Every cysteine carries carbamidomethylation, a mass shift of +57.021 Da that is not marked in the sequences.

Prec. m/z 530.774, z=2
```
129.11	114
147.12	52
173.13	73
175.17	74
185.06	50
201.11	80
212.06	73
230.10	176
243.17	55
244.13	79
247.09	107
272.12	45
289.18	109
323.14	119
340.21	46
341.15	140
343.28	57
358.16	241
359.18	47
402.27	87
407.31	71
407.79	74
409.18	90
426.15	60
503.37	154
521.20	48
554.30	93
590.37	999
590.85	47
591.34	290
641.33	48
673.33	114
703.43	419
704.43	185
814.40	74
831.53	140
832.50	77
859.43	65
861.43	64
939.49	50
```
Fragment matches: 175.17 -> y1 +R, 289.18 -> y2 +N, 402.27 -> y3 +L, 503.37 -> y4 +T, 590.37 -> y5 +S, 703.43 -> y6 +I, 831.53 -> y7 +Q, 230.10 -> b2 +DN, 358.16 -> b3 +Q, 272.12 -> y2-NH3, 243.17 -> y4-H2O²⁺, 343.28 -> y6-H2O²⁺, 814.40 -> y7-NH3, 407.31 -> y7-H2O²⁺, 212.06 -> b2-H2O, 340.21 -> b3-H2O, 341.15 -> b3-NH3, 641.33 -> b6-H2O, 359.18 -> b3 13C, 704.43 -> y6 13C, 832.50 -> y7 13C
Sequence: DNQISTLNR
Estimated probability: 99%
Mods: none
Formula: C42H73N15O17
Cleavages seen: 7 of 8
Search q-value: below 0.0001
Stretches of unproven order: D1-N2

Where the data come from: The sample is from Nitrosopumilus maritimus SCM1. Conditions of this sample: strain: SCM1; material: whole cells; medium: trace metal clean medium with 1 mM ammonia. Proteolysis was carried out with trypsin. Instrument of acquisition: Orbitrap Fusion. MS2 resolution: low (0.5 m/z tolerance).